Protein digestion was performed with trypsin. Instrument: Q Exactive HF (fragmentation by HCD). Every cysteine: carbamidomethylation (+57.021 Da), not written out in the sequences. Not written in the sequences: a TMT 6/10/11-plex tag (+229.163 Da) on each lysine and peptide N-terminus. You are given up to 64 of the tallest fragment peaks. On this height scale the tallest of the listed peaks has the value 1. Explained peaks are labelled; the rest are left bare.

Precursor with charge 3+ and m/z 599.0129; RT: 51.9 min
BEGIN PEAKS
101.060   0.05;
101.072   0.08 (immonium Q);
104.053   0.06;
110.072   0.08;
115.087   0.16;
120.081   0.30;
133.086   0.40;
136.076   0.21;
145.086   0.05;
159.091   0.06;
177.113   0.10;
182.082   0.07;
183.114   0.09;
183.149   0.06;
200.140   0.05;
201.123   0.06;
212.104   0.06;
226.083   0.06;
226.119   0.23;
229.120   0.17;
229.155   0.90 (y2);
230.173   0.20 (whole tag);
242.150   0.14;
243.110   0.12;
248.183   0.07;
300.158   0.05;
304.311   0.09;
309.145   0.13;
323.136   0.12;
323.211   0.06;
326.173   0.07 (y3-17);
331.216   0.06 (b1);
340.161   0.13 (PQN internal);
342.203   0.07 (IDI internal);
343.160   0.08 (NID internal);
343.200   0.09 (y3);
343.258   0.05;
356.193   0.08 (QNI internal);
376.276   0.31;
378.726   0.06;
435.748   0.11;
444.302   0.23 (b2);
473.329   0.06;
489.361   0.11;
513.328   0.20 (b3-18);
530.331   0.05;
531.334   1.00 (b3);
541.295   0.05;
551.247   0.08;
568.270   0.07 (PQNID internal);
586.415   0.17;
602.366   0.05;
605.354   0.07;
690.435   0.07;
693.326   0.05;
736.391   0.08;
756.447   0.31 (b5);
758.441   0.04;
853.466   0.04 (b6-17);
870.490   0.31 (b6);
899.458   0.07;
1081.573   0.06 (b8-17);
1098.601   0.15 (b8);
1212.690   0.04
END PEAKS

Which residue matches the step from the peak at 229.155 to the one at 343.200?
With a residue mass of 114.043, asparagine (N) matches the gap of 114.045.

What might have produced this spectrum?
TISPQNIDILQNPL (high, 99%)